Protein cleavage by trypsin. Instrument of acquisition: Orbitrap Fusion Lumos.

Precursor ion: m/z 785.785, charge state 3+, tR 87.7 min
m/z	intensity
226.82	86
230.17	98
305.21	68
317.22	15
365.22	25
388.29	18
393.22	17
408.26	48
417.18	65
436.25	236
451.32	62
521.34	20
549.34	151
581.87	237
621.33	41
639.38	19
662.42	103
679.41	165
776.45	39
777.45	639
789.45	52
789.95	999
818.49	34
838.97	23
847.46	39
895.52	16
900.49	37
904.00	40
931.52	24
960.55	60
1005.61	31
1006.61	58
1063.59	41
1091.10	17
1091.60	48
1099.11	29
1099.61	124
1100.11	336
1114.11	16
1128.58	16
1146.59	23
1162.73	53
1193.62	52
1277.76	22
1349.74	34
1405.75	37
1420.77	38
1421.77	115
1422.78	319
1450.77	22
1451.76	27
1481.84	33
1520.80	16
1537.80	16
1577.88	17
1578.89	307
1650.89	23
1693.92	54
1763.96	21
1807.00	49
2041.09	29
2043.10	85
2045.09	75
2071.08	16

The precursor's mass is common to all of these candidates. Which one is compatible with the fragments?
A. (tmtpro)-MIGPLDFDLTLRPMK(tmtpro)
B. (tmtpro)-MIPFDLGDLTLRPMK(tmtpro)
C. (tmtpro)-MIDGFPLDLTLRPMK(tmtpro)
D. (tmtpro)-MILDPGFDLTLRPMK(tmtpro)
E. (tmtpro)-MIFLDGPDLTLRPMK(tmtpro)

Option D: (tmtpro)-MILDPGFDLTLRPMK(tmtpro).

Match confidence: almost certain, 99%
Fragment assignments: 789.95 = y11^2+, 777.45 = b4, 1578.89 = y11, 581.87 = y7^2+, 436.25 = b1, 679.41 = y3, 549.34 = b2, 662.42 = b3, 305.21 = intact tag, 417.18 = DPGF internal, 451.32 = y1, 960.55 = y14^2+, 1693.92 = y12, 1162.73 = y7, 1193.62 = b8, 1807.00 = y13, 408.26 = a1, 904.00 = y13^2+, 847.46 = y12^2+, 818.49 = y4-17, 1481.84 = y10, 931.52 = b6, 838.97 = b12^2+, 1277.76 = y8, 521.34 = a2, 639.38 = y8^2+